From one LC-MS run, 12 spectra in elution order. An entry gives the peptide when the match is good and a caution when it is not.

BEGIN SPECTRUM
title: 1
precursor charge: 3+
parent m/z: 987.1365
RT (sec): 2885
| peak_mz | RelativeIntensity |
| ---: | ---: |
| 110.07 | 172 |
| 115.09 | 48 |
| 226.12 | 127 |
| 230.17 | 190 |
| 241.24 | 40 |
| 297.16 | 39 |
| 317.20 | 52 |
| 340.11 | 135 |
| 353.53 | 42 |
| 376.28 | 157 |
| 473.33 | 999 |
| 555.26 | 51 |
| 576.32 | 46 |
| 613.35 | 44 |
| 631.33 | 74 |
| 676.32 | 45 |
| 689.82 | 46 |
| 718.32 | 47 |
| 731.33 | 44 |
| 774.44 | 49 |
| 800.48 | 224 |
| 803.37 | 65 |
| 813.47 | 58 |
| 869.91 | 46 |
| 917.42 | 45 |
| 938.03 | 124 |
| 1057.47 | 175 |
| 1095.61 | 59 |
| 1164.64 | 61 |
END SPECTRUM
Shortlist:
- [TMT6plex]-SAQDGN[Deamidated]NAS[Phospho]PSHTASQPNAPQDPK[TMT6plex] as its M+1 isotope (0.80)
- [TMT6plex]-SAQDGNN[Deamidated]AS[Phospho]PSHTASQPNAPQDPK[TMT6plex] as its M+1 isotope (0.05)
Source protein: E3 ubiquitin-protein ligase DZIP3 (Dzip3, Q7TPV2)
Species: Mus musculus
What each peak is for the first candidate: 110.07 [imm(H)]; 226.12 [int QP]; 230.17 [tag ion]; 297.16 [int APQ]; 317.20 [b1]; 376.28 [y1]; 473.33 [y2]; 631.33 [b4]; 689.82 [b12-H3PO4^2]; 803.37 [b6]; 813.47 [y5]; 917.42 [b7]; 1057.47 [b9-H3PO4]; 1095.61 [y8]

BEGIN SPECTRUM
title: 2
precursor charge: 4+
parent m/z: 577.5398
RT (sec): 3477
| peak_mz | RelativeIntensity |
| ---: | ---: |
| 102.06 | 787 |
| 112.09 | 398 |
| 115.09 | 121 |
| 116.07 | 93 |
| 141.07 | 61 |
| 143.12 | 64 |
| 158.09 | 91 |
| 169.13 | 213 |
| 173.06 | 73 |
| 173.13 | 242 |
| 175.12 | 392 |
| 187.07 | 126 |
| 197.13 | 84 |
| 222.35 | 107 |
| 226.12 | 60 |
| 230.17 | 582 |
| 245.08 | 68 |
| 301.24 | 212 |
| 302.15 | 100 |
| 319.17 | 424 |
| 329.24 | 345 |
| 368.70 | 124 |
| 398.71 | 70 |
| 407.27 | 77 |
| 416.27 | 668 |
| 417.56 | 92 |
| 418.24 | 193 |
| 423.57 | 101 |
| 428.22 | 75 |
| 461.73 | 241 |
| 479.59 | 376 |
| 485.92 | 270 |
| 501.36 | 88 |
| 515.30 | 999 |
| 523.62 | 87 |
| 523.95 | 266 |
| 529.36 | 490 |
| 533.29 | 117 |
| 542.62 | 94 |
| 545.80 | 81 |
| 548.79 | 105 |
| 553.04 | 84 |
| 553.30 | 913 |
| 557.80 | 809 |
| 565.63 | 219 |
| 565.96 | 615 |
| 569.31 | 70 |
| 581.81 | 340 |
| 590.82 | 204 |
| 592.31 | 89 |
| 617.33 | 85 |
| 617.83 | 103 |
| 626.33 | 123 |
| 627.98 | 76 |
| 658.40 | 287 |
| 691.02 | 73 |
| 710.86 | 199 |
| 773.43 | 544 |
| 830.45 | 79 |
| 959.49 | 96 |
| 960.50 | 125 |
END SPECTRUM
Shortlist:
- [TMT6plex]-VSLEN[Deamidated]GEAPRERGS[Phospho]PVSGR (0.90)
Intensity explained: 49%
Backbone bonds with an ion: 13 of 18
Source protein: Brefeldin A-inhibited guanine nucleotide-exchange protein 2 (Arfgef2, A2A5R2)
Species: Mus musculus
What each peak is: 102.06 [imm(E)]; 112.09 [imm(R-NH3)]; 158.09 [y1-NH3]; 175.12 [y1]; 230.17 [tag ion]; 301.24 [a1]; 302.15 [y3-NH3]; 319.17 [y3]; 329.24 [b1]; 416.27 [b2]; 418.24 [y4]; 501.36 [a3]; 515.30 [y5]; 523.62 [b12^3]; 529.36 [b3]; 542.62 [b13^3]; 553.04 [precursor-H3PO4^4]; 658.40 [b4]; 773.43 [b5]; 830.45 [b6]; 959.49 [b7]

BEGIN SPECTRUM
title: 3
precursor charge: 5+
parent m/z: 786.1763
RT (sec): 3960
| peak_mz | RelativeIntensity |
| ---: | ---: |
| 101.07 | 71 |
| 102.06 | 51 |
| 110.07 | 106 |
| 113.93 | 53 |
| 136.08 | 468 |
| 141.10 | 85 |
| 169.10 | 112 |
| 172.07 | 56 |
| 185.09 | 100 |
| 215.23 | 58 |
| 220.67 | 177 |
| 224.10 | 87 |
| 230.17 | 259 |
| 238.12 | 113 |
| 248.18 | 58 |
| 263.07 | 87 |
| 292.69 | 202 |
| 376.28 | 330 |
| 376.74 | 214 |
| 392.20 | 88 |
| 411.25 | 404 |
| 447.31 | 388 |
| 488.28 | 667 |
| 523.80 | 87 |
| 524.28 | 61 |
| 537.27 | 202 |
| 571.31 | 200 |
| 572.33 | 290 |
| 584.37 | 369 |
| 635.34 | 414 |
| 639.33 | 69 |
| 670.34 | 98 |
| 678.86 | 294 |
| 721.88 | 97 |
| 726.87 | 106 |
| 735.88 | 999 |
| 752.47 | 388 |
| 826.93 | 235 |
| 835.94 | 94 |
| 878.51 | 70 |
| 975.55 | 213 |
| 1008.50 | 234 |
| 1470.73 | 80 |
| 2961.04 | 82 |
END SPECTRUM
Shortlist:
- [TMT6plex]-NRPETSLNQSNVTTEDM[Oxidation]YTNGSPAPGS[Phospho]PAHAK[TMT6plex] as its M+1 isotope (0.45)
- [TMT6plex]-NRPETSLNQSNVTTEDM[Oxidation]YTN[Deamidated]GSPAPGS[Phospho]PAHAK[TMT6plex] (0.40)
A deamidated peptide is hard to tell from a heavier isotope of the unmodified one.
Source protein: 55 kDa erythrocyte membrane protein (Mpp1, P70290)
Species: Mus musculus
What each peak is for the first candidate: 101.07 [imm(Q)]; 102.06 [imm(E)]; 110.07 [imm(H)]; 136.08 [imm(Y)]; 141.10 [int PA-CO]; 169.10 [int PA]; 172.07 [int NG]; 185.09 [int SP]; 230.17 [tag ion]; 263.07 [int DM[Oxidation]]; 292.69 [y3^2]; 376.28 [y1]; 376.74 [y5^2]; 411.25 [y6-H3PO4^2]; 447.31 [y2]; 488.28 [y8-H3PO4^2]; 523.80 [y9-H3PO4^2]; 537.27 [y8^2]; 571.31 [b8^2]; 572.33 [y10-H3PO4^2]; 584.37 [y3]; 635.34 [b9^2]; 670.34 [b10-NH3^2]; 678.86 [b10^2]; 726.87 [b11-H2O^2]; 735.88 [b11^2]; 752.47 [y5]; 826.93 [b13-H2O^2]; 835.94 [b13^2]; 878.51 [y7-H3PO4]; 975.55 [y8-H3PO4]; 1008.50 [b16^2]

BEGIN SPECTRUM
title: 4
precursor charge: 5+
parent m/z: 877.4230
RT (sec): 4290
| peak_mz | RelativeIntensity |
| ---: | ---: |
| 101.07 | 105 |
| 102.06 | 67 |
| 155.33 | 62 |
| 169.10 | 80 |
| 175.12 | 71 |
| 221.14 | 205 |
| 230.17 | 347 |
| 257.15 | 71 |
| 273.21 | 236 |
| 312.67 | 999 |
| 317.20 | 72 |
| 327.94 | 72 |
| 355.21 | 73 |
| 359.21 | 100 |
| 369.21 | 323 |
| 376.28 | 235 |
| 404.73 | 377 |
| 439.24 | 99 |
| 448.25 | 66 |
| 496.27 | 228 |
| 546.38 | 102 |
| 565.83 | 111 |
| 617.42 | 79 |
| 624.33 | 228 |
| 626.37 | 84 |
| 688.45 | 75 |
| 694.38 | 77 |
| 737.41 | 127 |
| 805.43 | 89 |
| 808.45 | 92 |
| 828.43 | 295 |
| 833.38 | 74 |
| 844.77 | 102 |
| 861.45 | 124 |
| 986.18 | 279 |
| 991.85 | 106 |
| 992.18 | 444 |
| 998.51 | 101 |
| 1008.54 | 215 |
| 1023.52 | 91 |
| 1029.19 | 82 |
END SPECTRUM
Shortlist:
- [TMT6plex]-EHQLAS[Phospho]S[Phospho]TEPASSSRPPSQPPVPRPEHC[Carbamidomethyl]EGAAAGLK[TMT6plex] as its M+2 isotope (0.10)
- [TMT6plex]-EHQLAS[Phospho]STEPASSSRPPS[Phospho]QPPVPRPEHC[Carbamidomethyl]EGAAAGLK[TMT6plex] as its M+2 isotope (0.05)
- [TMT6plex]-EHQLAS[Phospho]STEPASSS[Phospho]RPPSQPPVPRPEHC[Carbamidomethyl]EGAAAGLK[TMT6plex] as its M+2 isotope (0.05)
- [TMT6plex]-EHQLAS[Phospho]STEPASS[Phospho]SRPPSQPPVPRPEHC[Carbamidomethyl]EGAAAGLK[TMT6plex] as its M+2 isotope (0.05)
- none of these (0.75)
The site of the modification is ambiguous.
What each peak is for the first candidate: 101.07 [imm(Q)]; 102.06 [imm(E)]; 169.10 [int PA]; 230.17 [tag ion]; 312.67 [b3^2]; 359.21 [b1]; 369.21 [b4^2]; 376.28 [y1]; 404.73 [b5^2]; 439.24 [b6-H3PO4^2]; 496.27 [b2]; 546.38 [y3]; 617.42 [y4]; 624.33 [b3]; 688.45 [y5]; 737.41 [b4]; 808.45 [b5]; 861.45 [y14^2]

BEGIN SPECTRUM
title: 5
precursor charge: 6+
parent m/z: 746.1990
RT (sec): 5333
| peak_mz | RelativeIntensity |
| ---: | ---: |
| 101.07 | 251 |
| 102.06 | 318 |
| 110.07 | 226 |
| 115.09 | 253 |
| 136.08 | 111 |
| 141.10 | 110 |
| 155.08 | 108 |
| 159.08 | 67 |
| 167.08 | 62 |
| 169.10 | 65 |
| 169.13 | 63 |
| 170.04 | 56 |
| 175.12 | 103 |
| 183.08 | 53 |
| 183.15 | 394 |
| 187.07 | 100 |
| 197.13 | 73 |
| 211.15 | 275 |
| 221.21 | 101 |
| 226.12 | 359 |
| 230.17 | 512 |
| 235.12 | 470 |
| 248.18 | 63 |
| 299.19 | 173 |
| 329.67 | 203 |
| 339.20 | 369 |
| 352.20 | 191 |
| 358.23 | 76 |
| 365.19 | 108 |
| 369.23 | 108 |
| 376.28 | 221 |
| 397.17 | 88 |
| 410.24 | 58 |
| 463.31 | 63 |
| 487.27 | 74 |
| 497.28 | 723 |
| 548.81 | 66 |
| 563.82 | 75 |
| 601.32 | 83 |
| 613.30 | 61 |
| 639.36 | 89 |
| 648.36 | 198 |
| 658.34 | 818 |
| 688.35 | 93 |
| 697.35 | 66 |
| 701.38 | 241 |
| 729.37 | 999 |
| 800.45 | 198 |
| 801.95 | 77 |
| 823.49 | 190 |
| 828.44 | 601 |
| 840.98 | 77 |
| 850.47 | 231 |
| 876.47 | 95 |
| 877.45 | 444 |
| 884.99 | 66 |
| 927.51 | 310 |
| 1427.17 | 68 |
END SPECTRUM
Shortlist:
- [TMT6plex]-QENGAVVPLQAGDGEEGPAPQPHS[Phospho]PPS[Phospho]TK[TMT6plex]TPPAN[Deamidated]GAPPR (0.90)
Intensity explained: 77%
Backbone bonds with an ion: 11 of 38
Source protein: Proline-rich transmembrane protein 2 (Prrt2, E9PUL5)
Species: Mus musculus
What each peak is: 101.07 [imm(Q)]; 102.06 [imm(E)]; 110.07 [imm(H)]; 141.10 [int PA-CO]; 155.08 [int GP]; 159.08 [int GE-CO]; 169.10 [int PA]; 169.13 [int VP-CO]; 175.12 [y1]; 183.15 [int PL-CO]; 187.07 [int GE]; 197.13 [int VP]; 211.15 [int PL]; 226.12 [int PQ]; 230.17 [tag ion]; 235.12 [int PH]; 339.20 [int PLQ]; 352.20 [y3-NH3]; 358.23 [b1]; 369.23 [y3]; 410.24 [int PLQA]; 487.27 [b2]; 497.28 [y5]; 601.32 [b3]; 658.34 [b4]; 701.38 [a5]; 729.37 [b5]; 800.45 [a6]; 801.95 [y14-H3PO4^2]; 828.44 [b6]; 850.47 [y15-H3PO4^2]; 877.45 [y9]; 927.51 [b7]

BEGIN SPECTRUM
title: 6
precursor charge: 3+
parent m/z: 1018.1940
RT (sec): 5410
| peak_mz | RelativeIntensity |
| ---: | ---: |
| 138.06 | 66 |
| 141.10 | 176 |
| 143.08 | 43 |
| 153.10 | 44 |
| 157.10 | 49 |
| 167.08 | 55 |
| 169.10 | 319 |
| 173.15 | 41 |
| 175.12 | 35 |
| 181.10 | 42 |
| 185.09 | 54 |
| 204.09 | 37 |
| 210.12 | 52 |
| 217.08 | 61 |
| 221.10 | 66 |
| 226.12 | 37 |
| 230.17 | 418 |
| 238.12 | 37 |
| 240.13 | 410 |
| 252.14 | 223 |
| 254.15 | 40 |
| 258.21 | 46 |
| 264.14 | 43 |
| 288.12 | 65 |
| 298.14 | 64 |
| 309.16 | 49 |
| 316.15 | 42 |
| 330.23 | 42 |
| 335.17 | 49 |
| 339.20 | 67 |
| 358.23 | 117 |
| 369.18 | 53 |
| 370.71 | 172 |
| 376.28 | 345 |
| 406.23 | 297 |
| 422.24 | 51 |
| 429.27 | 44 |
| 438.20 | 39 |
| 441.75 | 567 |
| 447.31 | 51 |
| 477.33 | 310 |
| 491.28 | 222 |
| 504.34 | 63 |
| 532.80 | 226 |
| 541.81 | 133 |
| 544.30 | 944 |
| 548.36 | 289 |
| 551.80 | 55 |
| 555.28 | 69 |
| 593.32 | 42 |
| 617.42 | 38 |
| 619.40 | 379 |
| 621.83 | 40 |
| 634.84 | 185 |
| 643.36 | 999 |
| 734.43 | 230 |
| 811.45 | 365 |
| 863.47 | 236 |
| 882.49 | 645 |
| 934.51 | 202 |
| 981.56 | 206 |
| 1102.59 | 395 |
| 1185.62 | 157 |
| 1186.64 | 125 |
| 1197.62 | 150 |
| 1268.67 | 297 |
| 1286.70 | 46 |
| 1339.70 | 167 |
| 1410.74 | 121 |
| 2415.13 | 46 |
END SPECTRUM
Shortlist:
- [TMT6plex]-LAFSYAPSTTT[Phospho]ADVDIILSIPMFLR as its M+1 isotope (0.25)
- [TMT6plex]-LAFSYAPSTTTADVDIILS[Phospho]IPMFLR as its M+1 isotope (0.10)
- none of these (0.65)
The site of the modification is ambiguous.
What each peak is for the first candidate: 175.12 [y1]; 230.17 [tag ion]; 811.45 [b5]; 863.47 [y7]; 882.49 [b6]; 1268.67 [b10]

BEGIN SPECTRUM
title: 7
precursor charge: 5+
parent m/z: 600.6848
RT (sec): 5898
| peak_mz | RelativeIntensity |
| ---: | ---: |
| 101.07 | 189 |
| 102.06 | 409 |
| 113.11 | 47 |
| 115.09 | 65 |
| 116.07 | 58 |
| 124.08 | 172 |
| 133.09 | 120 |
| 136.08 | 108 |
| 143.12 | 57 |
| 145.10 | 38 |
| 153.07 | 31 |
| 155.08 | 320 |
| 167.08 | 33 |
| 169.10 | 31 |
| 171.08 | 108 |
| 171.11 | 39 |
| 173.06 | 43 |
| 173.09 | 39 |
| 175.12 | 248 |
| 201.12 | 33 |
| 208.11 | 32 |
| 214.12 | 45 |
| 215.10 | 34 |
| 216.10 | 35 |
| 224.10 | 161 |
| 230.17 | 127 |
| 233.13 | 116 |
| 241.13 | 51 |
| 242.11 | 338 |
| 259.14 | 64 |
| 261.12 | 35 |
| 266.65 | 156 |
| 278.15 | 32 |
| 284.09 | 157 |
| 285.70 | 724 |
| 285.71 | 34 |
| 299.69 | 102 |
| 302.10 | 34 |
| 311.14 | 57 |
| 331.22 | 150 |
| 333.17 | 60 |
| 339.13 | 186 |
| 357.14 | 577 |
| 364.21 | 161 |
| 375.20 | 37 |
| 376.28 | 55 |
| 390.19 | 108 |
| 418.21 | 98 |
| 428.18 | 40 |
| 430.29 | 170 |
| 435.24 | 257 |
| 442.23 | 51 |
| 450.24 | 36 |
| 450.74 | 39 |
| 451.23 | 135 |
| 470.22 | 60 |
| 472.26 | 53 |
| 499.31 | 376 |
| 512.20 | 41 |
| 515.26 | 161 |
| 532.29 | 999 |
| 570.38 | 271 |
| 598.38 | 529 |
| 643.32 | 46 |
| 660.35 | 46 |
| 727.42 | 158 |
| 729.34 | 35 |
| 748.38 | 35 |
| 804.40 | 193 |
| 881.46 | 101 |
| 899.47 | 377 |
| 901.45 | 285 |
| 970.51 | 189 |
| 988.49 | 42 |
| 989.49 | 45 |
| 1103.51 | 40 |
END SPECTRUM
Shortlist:
- [TMT6plex]-TVS[Phospho]VEGDAPGSDLSTAVDSPGSQPPYR as its M+1 isotope (0.99)
Intensity explained: 72%
Backbone bonds with an ion: 10 of 26
Source protein: IQ motif and Sec7 domain 2 (Iqsec2, A0A9L6KDT1)
Species: Mus musculus
What each peak is: 101.07 [imm(Q)]; 102.06 [imm(E)]; 136.08 [imm(Y)]; 143.12 [int AV-CO]; 145.10 [int TA-CO]; 155.08 [int PG]; 169.10 [int AP]; 171.11 [int AV]; 173.06 [int GD]; 173.09 [int TA]; 175.12 [y1]; 201.12 [int LS]; 215.10 [int VD]; 216.10 [int SQ]; 224.10 [int PGS-H2O]; 230.17 [tag ion]; 233.13 [int PY-CO]; 242.11 [int PGS]; 261.12 [int PY]; 266.65 [y4^2]; 284.09 [int EGD-H2O]; 302.10 [int EGD]; 331.22 [b1]; 357.14 [int PGSD]; 418.21 [y3-NH3]; 430.29 [b2]; 435.24 [y3]; 442.23 [y8-H2O^2]; 451.23 [y8^2]; 470.22 [int PGSDL]; 499.31 [b3-H3PO4]; 515.26 [y4-NH3]; 532.29 [y4]; 598.38 [b4-H3PO4]; 643.32 [y5-NH3]; 660.35 [y5]; 727.42 [b5-H3PO4]; 804.40 [y7]; 899.47 [b7-H3PO4]; 901.45 [y8]; 970.51 [b8-H3PO4]; 988.49 [y9]; 989.49 [y9 M+1]; 1103.51 [y10]

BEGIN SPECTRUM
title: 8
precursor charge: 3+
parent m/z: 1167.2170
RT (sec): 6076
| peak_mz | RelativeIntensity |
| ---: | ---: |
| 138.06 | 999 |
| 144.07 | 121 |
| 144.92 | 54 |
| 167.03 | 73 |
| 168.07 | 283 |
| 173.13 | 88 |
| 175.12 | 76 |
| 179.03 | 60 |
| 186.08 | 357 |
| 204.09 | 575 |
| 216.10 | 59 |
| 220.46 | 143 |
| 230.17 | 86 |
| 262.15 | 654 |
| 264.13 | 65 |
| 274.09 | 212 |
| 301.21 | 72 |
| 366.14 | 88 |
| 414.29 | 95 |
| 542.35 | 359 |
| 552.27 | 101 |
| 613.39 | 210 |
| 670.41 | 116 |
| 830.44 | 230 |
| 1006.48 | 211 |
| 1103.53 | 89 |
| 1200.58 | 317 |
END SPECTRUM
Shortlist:
- [TMT6plex]-AIQAGC[Carbamidomethyl]S[Phospho]QEEDSVSLQSLSPPPSTGSLSN[Deamidated]SR (0.90)
Intensity explained: 46%
Backbone bonds with an ion: 11 of 30
Source protein: Disks large-associated protein 4 (Dlgap4, B1AZP2)
Species: Mus musculus
What each peak is: 175.12 [y1]; 216.10 [int QS]; 230.17 [tag ion]; 262.15 [y2]; 301.21 [b1]; 414.29 [b2]; 542.35 [b3]; 552.27 [y11^2]; 613.39 [b4]; 670.41 [b5]; 830.44 [b6]; 1006.48 [y10]; 1103.53 [y11]; 1200.58 [y12]

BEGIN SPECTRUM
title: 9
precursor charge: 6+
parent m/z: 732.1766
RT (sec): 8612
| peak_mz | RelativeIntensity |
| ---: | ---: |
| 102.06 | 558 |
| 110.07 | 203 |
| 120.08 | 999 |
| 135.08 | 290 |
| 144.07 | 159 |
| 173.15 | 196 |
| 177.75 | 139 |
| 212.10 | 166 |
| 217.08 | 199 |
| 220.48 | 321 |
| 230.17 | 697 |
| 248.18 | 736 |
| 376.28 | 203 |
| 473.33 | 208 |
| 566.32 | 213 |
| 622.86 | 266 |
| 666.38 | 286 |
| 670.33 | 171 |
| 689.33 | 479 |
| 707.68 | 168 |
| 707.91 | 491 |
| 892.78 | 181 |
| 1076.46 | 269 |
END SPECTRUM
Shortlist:
- [TMT6plex]-SQEDEEEISTS[Phospho]PGVSEFVSDAFDTC[Carbamidomethyl]SLNQEDLRK[TMT6plex] as its M+1 isotope (0.25)
- [TMT6plex]-SQEDEEEIS[Phospho]TSPGVSEFVSDAFDTC[Carbamidomethyl]SLNQEDLRK[TMT6plex] as its M+1 isotope (0.10)
- [TMT6plex]-SQEDEEEISTSPGVSEFVS[Phospho]DAFDTC[Carbamidomethyl]SLNQEDLRK[TMT6plex] as its M+1 isotope (0.05)
- [TMT6plex]-SQEDEEEISTSPGVS[Phospho]EFVSDAFDTC[Carbamidomethyl]SLNQEDLRK[TMT6plex] as its M+1 isotope (0.05)
- none of these (0.55)
The site of the modification is ambiguous.
What each peak is for the first candidate: 102.06 [imm(E)]; 120.08 [imm(F)]; 230.17 [tag ion]; 376.28 [y1]; 566.32 [y7^2]; 622.86 [y8^2]; 666.38 [y9^2]; 689.33 [b4]; 1076.46 [b7]

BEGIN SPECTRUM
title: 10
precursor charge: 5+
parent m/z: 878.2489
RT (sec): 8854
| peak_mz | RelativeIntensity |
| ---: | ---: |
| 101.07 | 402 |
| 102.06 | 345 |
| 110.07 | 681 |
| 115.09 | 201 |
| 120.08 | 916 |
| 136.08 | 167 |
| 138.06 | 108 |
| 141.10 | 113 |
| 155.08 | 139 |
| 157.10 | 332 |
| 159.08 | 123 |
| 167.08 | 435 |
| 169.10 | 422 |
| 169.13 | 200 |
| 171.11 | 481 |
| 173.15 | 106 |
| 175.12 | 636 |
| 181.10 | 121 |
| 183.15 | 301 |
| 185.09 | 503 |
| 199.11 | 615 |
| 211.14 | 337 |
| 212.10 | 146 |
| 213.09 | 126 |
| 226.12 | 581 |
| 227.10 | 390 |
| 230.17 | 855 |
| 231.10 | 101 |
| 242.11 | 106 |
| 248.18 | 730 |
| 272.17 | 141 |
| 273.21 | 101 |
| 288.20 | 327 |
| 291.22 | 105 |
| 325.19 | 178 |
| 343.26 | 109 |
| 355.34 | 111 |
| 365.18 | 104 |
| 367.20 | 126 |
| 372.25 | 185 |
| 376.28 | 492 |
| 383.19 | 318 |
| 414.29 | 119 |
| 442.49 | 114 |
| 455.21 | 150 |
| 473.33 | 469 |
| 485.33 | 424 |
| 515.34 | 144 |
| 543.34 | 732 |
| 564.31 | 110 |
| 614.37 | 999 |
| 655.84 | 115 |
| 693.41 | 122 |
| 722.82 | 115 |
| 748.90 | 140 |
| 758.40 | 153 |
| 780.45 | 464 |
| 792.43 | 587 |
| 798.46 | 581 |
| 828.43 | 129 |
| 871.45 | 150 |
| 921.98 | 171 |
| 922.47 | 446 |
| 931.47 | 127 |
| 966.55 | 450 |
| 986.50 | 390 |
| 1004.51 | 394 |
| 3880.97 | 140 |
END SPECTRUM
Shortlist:
- [TMT6plex]-LAEAPSPAPTPSPTPLEDFGLQTSASPGRLS[Phospho]PDFVEELR as its M+1 isotope (0.90)
Intensity explained: 49%
Backbone bonds with an ion: 10 of 38
What each peak is: 101.07 [imm(Q)]; 102.06 [imm(E)]; 120.08 [imm(F)]; 175.12 [y1]; 230.17 [tag ion]; 242.11 [int SPG]; 288.20 [y2]; 343.26 [b1]; 367.20 [int PAPT]; 383.19 [int PTPS]; 414.29 [b2]; 455.21 [int PLED]; 515.34 [a3]; 543.34 [b3]; 614.37 [b4]; 693.41 [b5-H2O]; 748.90 [y13-H3PO4^2]; 780.45 [b6-H2O]; 792.43 [y6]; 798.46 [b6]; 871.45 [y16-H3PO4^2]; 921.98 [y17-H3PO4^2]; 922.47 [y17-H3PO4^2 M+1]; 966.55 [b8]; 986.50 [y8-H2O]; 1004.51 [y8]

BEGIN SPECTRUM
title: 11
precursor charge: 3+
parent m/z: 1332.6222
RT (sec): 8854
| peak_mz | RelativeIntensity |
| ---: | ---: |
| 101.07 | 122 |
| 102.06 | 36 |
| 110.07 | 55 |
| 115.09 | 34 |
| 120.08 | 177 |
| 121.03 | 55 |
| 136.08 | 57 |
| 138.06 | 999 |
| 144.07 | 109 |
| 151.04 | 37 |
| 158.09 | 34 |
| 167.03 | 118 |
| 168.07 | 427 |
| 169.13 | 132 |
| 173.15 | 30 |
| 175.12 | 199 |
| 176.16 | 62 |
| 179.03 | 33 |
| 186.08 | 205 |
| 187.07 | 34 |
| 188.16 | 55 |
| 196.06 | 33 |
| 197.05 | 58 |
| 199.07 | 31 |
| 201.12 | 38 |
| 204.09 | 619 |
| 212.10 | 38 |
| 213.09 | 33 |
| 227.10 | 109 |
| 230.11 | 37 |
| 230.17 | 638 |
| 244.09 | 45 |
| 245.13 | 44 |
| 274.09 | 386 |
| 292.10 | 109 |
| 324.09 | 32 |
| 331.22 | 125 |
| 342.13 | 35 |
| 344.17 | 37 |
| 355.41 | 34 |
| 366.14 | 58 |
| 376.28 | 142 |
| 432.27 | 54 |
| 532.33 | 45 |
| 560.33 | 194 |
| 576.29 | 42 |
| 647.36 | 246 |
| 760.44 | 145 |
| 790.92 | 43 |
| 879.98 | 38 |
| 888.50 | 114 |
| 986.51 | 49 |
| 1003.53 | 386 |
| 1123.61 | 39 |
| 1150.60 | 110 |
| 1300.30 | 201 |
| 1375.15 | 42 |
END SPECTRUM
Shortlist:
- [TMT6plex]-TTQSLQDFPVADS[Phospho]EEEAEEEFQK[TMT6plex]ELSQWR as its M+1 isotope (0.45)
- [TMT6plex]-TTQSLQDFPVADS[Phospho]EEEAEEEFQ[Deamidated]K[TMT6plex]ELSQWR (0.35)
- none of these (0.20)
A deamidated peptide is hard to tell from a heavier isotope of the unmodified one.
Source protein: Tuftelin-interacting protein 11 (Tfip11, Q9ERA6)
Species: Mus musculus
What each peak is for the first candidate: 101.07 [imm(Q)]; 102.06 [imm(E)]; 120.08 [imm(F)]; 158.09 [y1-NH3]; 175.12 [y1]; 230.17 [tag ion]; 331.22 [b1]; 344.17 [y2-NH3]; 432.27 [b2]; 532.33 [a3]; 560.33 [b3]; 576.29 [y4]; 647.36 [b4]; 760.44 [b5]; 888.50 [b6]; 986.51 [b7-NH3]; 1003.53 [b7]; 1150.60 [b8]

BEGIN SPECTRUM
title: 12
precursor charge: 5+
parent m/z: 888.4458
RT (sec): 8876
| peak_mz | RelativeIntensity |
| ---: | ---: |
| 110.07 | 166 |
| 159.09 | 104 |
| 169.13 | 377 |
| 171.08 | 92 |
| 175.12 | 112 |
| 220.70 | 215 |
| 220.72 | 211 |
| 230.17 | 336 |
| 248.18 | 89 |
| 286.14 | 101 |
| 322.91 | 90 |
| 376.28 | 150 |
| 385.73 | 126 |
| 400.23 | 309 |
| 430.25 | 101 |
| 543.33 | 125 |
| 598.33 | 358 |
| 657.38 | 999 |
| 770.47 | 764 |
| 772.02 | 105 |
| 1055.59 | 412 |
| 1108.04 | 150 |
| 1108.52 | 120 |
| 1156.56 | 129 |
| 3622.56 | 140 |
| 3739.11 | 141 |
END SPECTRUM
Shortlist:
- [TMT6plex]-EALNIIGDISTSTVSTPVPPPVDDTWLQNTSGHS[Phospho]PTPQR as its M+1 isotope (0.55)
- [TMT6plex]-EALNIIGDISTSTVSTPVPPPVDDTWLQNTS[Phospho]GHSPTPQR as its M+1 isotope (0.15)
- [TMT6plex]-EALNIIGDISTSTVSTPVPPPVDDTWLQNT[Phospho]SGHSPTPQR as its M+1 isotope (0.10)
- [TMT6plex]-EALNIIGDISTSTVSTPVPPPVDDT[Phospho]WLQNTSGHSPTPQR as its M+1 isotope (0.05)
The site of the modification is ambiguous.
Source protein: Dynamin-2 (Dnm2, P39054)
Species: Mus musculus
What each peak is for the first candidate: 110.07 [imm(H)]; 159.09 [imm(W)]; 175.12 [y1]; 230.17 [tag ion]; 286.14 [int IGD]; 400.23 [y3]; 430.25 [b2]; 543.33 [b3]; 598.33 [y5]; 657.38 [b4]; 770.47 [b5]; 1055.59 [b8]; 1108.04 [y20-H3PO4^2]; 1156.56 [y21-H3PO4^2]

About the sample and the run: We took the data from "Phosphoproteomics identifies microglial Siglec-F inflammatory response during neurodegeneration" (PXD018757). Sample from Mus musculus. Sample details: method: TMT labelled, phosphopeptide enrichment, LC-MS/MS. The protease here was trypsin. Fragmentation technique: HCD.